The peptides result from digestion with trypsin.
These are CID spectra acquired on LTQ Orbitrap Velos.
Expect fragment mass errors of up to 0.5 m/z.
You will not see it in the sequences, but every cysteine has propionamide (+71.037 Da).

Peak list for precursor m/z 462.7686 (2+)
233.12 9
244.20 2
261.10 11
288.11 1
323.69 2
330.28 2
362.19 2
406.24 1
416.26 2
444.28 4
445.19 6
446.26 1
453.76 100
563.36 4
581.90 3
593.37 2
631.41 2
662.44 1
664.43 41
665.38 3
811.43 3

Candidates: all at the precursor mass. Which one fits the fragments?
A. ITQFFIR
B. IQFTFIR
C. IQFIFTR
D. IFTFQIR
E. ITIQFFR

D
Matched b and y ion counts: 4 for A, 3 for B, 2 for C, 8 for D and 2 for E.

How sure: very strong
Marked peaks: parent-H2O++ = 453.76 | y5 = 664.43 | b2 = 261.10 | a2 = 233.12 | y4 = 563.36 | y5 isotope = 665.38 | y6 = 811.43 | b3 = 362.19 | y5-H2O++ = 323.69 | y3 = 416.26